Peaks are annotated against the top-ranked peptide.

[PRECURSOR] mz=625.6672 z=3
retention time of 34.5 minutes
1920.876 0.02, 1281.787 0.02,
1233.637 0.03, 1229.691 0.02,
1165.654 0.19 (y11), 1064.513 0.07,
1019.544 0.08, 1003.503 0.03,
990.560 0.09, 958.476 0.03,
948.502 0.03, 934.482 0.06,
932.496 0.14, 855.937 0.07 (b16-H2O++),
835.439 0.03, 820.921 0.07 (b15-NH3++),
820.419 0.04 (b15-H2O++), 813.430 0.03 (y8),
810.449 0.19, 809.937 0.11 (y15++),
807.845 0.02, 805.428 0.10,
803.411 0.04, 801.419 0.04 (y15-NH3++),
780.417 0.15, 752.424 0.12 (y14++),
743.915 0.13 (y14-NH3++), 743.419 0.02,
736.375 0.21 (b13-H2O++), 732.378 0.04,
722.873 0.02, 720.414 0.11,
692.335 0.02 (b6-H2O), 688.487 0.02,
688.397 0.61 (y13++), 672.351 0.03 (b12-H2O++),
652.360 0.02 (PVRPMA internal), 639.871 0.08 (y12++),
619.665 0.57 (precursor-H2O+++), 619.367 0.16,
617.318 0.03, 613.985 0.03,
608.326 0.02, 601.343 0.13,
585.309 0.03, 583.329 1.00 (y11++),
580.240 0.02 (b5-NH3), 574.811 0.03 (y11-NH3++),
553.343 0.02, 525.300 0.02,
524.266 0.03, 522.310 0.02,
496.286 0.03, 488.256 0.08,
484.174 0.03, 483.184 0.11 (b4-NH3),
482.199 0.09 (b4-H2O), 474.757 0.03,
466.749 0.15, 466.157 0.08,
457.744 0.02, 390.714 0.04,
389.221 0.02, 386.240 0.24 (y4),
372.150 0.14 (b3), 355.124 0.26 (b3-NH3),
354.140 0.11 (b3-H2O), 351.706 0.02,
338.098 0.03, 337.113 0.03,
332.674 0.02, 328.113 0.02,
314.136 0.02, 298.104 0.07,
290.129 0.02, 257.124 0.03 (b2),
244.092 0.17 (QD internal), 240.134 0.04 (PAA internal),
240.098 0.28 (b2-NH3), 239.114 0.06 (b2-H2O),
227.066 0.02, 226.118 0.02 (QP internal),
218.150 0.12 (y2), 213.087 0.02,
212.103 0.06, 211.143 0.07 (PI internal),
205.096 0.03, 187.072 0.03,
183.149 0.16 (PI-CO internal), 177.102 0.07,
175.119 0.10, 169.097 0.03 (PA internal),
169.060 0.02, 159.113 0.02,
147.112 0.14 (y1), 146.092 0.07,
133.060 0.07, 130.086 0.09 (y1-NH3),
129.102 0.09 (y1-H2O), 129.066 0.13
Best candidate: QQDQPIPVRPMAQPAAK
Confidence: 0.99
Lower-ranked matches: none in contention
Mods: none; Elemental formula: C81H135N25O24S; Theoretical neutral mass: 1873.9833 Da; Mass error: -1.9 ppm; Explained intensity: 64%; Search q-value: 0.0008; Organism: Paracoccus denitrificans; Precursor neutral mass: 1873.980 Da

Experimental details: Sample organism: Paracoccus denitrificans SD1. The sample: material: cells. Digestion was done with trypsin. Fragmentation was carried out by HCD, with Orbitrap Exploris 480 as the instrument.